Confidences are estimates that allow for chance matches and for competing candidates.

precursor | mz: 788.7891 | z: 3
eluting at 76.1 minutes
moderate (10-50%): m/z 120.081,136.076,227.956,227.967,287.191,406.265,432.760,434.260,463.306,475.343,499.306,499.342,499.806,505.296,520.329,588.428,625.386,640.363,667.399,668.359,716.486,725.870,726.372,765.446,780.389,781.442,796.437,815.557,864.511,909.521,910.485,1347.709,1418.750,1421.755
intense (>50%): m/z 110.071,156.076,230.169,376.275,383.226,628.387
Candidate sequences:
* [TMT6plex]-VGIEHVLNDEDVVQIVK[TMT6plex] (99%)
Intensity explained: 55%
Backbone bonds with an ion: 11 of 16
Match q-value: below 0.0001
From protein: Guanylate binding protein 128up (128up, P32234)
Location: 350-366
Taxon: Drosophila melanogaster
Residues whose order the peaks leave open: V1-I3, L7-E10
Annotation: 110.071 = H immonium | 230.169 = tag ion | 376.275 = y1 | 383.226 = b5^2+ | 432.760 = b6^2+ | 475.343 = y2 | 499.342 = b3 | 588.428 = y3 | 628.387 = b4 | 668.359 = b10^2+ | 716.486 = y4 | 725.870 = b11^2+ | 726.372 = b11^2+ isotope | 765.446 = b5 | 815.557 = y5 | 864.511 = b6

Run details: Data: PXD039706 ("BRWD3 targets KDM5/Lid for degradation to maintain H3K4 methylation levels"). The biological material was derived from Drosophila melanogaster. Conditions of this sample: material: embryos; time: 18-24 h after egg laying; extract: anti-HA immunoprecipitation; mixed conditions: BRWD3-HA IP and Oregon-R control IP, 3 replicates each. Peptides were produced with trypsin as the protease. Instrument: Orbitrap Fusion (fragmentation by HCD).